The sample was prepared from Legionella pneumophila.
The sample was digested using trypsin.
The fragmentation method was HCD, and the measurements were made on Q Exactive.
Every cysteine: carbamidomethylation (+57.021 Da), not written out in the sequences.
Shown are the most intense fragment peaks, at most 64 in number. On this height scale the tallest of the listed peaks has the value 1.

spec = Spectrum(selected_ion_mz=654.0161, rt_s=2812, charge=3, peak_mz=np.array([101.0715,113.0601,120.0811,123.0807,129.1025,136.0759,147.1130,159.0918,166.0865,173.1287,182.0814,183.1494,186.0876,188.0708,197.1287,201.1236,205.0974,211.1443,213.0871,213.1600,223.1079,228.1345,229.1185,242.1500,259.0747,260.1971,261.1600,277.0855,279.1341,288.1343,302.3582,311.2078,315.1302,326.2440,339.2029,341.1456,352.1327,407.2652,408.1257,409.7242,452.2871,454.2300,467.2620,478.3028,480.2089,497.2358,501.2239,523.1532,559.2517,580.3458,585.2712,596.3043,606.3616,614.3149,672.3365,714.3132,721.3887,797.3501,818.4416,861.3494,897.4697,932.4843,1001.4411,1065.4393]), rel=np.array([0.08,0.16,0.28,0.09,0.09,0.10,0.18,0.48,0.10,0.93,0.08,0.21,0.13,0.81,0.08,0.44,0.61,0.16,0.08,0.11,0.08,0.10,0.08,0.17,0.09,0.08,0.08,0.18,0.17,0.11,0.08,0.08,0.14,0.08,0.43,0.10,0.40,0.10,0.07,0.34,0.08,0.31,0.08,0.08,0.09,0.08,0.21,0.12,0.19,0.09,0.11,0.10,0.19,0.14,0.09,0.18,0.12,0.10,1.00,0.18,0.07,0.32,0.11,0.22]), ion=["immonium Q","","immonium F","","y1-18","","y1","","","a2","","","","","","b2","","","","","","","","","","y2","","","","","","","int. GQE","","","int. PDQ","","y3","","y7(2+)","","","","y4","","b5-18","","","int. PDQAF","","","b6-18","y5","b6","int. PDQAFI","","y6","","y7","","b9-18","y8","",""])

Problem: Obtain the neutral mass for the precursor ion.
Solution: The value is 1959.026 Da, the product of (m/z − 1.00728) and 3.

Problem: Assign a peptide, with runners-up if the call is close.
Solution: SLGQEVLTSLNPDQAFIK
ID confidence: 99%

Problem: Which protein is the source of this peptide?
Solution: Signal recognition particle protein (ffh, A0AAP3HFS4), residues 59 to 76.

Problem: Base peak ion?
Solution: That peak, m/z 818.4416, is y7: the last 7 residues (PDQAFIK), charge 1+.

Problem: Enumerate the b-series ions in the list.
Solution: b2 and b6.